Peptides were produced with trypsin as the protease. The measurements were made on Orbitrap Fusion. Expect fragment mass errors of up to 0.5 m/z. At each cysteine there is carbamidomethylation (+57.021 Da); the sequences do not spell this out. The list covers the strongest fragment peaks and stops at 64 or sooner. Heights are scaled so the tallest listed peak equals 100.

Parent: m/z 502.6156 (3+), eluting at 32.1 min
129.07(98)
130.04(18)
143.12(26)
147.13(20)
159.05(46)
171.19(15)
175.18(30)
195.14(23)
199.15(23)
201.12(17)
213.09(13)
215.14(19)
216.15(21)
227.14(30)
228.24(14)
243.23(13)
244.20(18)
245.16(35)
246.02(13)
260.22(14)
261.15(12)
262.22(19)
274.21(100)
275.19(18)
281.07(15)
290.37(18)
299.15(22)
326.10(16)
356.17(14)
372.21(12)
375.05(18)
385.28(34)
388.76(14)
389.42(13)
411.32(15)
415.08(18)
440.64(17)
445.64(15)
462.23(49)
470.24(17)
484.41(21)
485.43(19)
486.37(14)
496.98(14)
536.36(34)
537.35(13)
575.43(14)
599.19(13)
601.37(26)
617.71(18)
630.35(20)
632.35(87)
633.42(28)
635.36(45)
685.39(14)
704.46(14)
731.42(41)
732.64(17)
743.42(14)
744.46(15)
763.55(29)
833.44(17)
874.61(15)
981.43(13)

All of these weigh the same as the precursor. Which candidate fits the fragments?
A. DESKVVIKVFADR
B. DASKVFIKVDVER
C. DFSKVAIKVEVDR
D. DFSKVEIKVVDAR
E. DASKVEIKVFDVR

Candidate E: DASKVEIKVFDVR. Totals of matched b and y ions: 3 for A, 6 for B, 6 for C, 3 for D and 12 for E.

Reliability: 0.99
Labelled peaks: a2 (159.05), y1 (175.18), y3(2+) (195.14), y2 (274.21), b7(2+) or y3-NH3 (372.21), parent-H2O(3+) (496.98), y4 (536.36), y4 M+1 (537.35), b6 (630.35), y5 (635.36), b7 (743.42), y6 (763.55)